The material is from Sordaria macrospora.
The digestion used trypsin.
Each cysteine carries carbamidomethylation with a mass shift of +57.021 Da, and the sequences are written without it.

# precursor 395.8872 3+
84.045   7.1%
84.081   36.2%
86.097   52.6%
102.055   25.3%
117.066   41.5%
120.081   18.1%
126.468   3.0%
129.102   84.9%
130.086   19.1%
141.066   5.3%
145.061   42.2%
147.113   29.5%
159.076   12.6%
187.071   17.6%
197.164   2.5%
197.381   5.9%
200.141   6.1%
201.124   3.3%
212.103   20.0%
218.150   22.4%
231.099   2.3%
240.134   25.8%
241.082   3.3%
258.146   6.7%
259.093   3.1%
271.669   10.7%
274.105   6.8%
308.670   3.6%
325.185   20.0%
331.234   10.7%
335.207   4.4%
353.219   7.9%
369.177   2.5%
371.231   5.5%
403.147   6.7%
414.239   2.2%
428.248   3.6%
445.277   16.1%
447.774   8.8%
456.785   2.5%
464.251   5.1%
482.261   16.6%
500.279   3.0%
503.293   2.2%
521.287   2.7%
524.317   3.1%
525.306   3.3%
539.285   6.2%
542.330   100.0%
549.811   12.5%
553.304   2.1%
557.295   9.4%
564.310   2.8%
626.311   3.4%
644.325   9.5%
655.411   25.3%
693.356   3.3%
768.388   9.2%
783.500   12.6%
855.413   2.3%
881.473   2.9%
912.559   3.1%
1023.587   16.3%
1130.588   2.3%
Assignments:
y1	147.113
y2	218.150
y3	331.234
y4	445.277
y5	542.330
y5 2+	271.669
y6	655.411
y8	912.559
y10 2+	549.811
b2	145.061
b3	274.105
b4	403.147
b6	644.325
b8	855.413
y1-H2O	129.102
y1-NH3	130.086
y2-H2O	200.141
y2-NH3	201.124
y4-NH3	428.248
y5-NH3	525.306
y8-H2O 2+	447.774
y9-H2O	1023.587
b6-H2O	626.311
a2	117.066
GE-CO internal	159.076
GE internal	187.071
PN internal	212.103
EE-CO internal	231.099
EK-H2O internal	240.134
EE-H2O internal	241.082
EK internal	258.146
EE internal	259.093
LPN internal	325.185
EKL-H2O internal	353.219
EKL internal	371.231
Imm-E-H2O	84.045
Imm-K-NH3	84.081
Imm-L/I	86.097
Imm-E	102.055
Hits:
1) SGEEKLPNLAK (99%)
Modifications: none
Elemental formula: C51H88N14O18
Intensity explained: 85%
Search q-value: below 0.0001
Protein: NmrA-like domain-containing protein (SMACR_07474, A0A8S8ZJ84)
Position in protein: 246-256
Species: Sordaria macrospora
Measured neutral mass: 1184.640 Da
Stretches of unproven order: none